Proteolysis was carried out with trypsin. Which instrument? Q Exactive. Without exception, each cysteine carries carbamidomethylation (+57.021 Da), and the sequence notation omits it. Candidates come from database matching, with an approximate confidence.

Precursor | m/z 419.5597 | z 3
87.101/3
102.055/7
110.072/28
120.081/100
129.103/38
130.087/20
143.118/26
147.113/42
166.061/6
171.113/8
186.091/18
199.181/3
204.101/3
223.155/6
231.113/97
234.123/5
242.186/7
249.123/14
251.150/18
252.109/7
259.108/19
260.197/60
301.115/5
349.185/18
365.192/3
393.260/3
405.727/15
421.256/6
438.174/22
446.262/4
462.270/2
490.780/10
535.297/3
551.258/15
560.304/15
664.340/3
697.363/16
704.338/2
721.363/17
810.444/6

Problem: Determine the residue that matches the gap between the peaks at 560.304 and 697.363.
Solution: Delta = 137.059; match: histidine (H) (residue mass 137.059).

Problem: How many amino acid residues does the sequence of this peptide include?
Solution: The peptide has 11 residues.

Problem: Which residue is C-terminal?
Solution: K, that is, lysine.

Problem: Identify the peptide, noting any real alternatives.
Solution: EFGLLHNADLK
Estimated confidence: almost certain, 99%

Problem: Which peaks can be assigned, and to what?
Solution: 120.081 imm. F; 260.197 y2; 147.113 y1; 129.103 y1-H2O; 110.072 imm. H; 143.118 internal GL-CO; 438.174 internal HNAD; 130.087 y1-NH3; 259.108 b2-H2O; 349.185 b6^2+; 251.150 internal LH; 697.363 b6; 405.727 y7^2+; 560.304 b5; 249.123 a2; 490.780 y9^2+; 171.113 internal GL; 242.186 y2-H2O; 102.055 a1; 252.109 internal HN; 810.444 y7; 223.155 internal LH-CO; 421.256 internal GLLH; 301.115 internal NAD; 446.262 y4; 365.192 internal LHN; 462.270 y8^2+

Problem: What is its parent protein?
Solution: Cyclic nucleotide-binding domain protein (MXAN_6248, Q1CYZ6), residues 304 to 314.

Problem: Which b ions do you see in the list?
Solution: b5 and b6.

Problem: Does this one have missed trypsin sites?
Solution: It has none.